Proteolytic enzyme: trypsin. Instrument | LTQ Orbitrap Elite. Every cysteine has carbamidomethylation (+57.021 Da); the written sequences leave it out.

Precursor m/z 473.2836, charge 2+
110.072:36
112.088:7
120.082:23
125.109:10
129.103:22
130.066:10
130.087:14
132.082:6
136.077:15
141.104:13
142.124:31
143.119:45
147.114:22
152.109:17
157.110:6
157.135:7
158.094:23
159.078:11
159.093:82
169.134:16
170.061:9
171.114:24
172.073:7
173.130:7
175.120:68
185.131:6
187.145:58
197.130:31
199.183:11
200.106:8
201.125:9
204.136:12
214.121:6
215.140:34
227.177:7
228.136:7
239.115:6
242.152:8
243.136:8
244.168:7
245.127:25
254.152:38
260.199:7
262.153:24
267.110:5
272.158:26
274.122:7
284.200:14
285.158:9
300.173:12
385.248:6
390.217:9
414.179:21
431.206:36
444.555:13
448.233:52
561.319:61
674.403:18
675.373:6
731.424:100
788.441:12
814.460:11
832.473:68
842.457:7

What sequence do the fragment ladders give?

The uncharged mass of the precursor at m/z 473.2836 (2+) is 944.553 Da.

Start at 19.018 (water plus a proton) and follow the y series from the C-terminus:
y1 175.120: +156.102 = R
y2 262.153: +87.033 = S
y3 448.233: +186.080 = W
y4 561.319: +113.086 = L/I
y5 674.403: +113.084 = L/I
y6 731.424: +57.021 = G
y7 832.473: +101.049 = T
Going from the last y ion to the whole peptide (MH+): 113.09 = L/I

b ladder from the N-terminus, baseline proton = 1.007:
b2 215.140: +214.133 = a gap that may be L/I + T (this step gives no order)
b4 385.248: +170.108 = a gap that may be A + V, or G + L/I (this step gives no order)

Sequence matched: LTGLIWSR (theoretical mass 944.544 Da). The ladders do not distinguish L from I.

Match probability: 99%
Peak identities: {"112.088": "R-NH3 immonium", "143.119": "int. GL-CO", "157.110": "y1-H2O", "158.094": "y1-NH3", "159.078": "int. TG", "159.093": "W immonium", "171.114": "int. GL", "175.120": "y1", "187.145": "a2", "197.130": "b2-H2O", "199.183": "int. LI-CO", "215.140": "b2", "227.177": "int. LI", "244.168": "a3", "245.127": "y2-NH3", "254.152": "b3-H2O", "262.153": "y2", "274.122": "int. WS", "284.200": "int. GLI", "300.173": "int. IW", "385.248": "b4", "431.206": "y3-NH3", "448.233": "y3", "561.319": "y4", "674.403": "y5", "731.424": "y6", "814.460": "y7-H2O", "832.473": "y7"}